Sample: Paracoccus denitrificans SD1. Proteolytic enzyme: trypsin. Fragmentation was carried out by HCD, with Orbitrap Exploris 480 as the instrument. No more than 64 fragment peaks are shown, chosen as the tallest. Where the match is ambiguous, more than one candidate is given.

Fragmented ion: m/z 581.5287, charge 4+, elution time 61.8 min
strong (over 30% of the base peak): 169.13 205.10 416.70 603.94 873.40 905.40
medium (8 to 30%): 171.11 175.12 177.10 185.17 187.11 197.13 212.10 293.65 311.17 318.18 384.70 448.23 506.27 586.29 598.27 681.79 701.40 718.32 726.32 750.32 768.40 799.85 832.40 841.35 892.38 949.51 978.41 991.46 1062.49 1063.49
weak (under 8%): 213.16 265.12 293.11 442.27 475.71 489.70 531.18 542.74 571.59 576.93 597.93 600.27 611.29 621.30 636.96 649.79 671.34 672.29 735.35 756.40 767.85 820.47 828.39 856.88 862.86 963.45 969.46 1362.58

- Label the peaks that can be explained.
  y1+ +R: 175.12
y4+ +IAM[+15.9949]: 506.27
y5+ +D: 621.30
y6+ +N: 735.35
y7+ +P: 832.40
y7++: 416.70
y8+ +H: 969.46
y9++ +D: 542.74
y11+ +YD: 1362.58
y11++: 681.79
y12++ +H: 750.32
y13++ +V: 799.85
y14++ +N: 856.88
y14+++: 571.59
y15++ +P: 905.40
y15+++: 603.94
y16+++ +V: 636.96
b2+ +FG: 205.10
b3+ +L: 318.18
y4-CH4SO+: 442.27
y6-CH4SO+: 671.34
y6-NH3+: 718.32
y7-CH4SO+: 768.40
y7-CH4SO++: 384.70
y11-CH4SO++: 649.79
y13-CH4SO++: 767.85
y15-CH4SO++: 873.40
a2+: 177.10
internal PV-CO: 169.13
internal GL: 171.11
internal PV: 197.13
internal PN: 212.10
internal VPN: 311.17
internal PNVH: 448.23
internal HYDD: 531.18
internal PNVHY: 611.29
internal PNVHYD: 726.32

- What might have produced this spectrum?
  FGLPVPNVHYDDHPNDIAM[+15.9949]R
Confidence: confident, 99%

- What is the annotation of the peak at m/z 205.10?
  m/z 205.10 is due to b2+, that is, the first 2 residues (FG), charge 1+.